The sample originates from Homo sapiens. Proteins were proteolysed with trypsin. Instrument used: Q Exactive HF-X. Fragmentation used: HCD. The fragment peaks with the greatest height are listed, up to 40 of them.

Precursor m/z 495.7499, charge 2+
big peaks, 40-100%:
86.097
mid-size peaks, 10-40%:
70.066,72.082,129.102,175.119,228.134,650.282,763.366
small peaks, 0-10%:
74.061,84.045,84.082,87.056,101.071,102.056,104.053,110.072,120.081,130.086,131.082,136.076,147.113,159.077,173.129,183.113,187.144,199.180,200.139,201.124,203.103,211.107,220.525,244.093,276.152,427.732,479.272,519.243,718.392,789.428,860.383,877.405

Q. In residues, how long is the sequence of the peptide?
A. Residue count: 8.

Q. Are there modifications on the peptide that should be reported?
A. None to report.

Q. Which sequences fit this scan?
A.
#1 INIMNEEK	99%

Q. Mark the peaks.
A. [(84.045, "imm. E-H2O"), (84.082, "imm. K-NH3"), (86.097, "imm. L/I"), (87.056, "imm. N"), (102.056, "imm. E"), (104.053, "imm. M"), (129.102, "y(1)-H2O"), (130.086, "y(1)-NH3"), (147.113, "y(1)"), (200.139, "a(2)"), (211.107, "b(2)-NH3"), (228.134, "b(2)"), (244.093, "int NE"), (276.152, "y(2)"), (519.243, "y(4)"), (650.282, "y(5)"), (763.366, "y(6)"), (860.383, "y(7)-NH3"), (877.405, "y(7)")]

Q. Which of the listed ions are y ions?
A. y1, y2, y4, y5, y6 and y7.

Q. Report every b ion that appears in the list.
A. b2.

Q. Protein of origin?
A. Ribosomal biogenesis factor (RBIS, Q8N0T1), residues 39 to 46.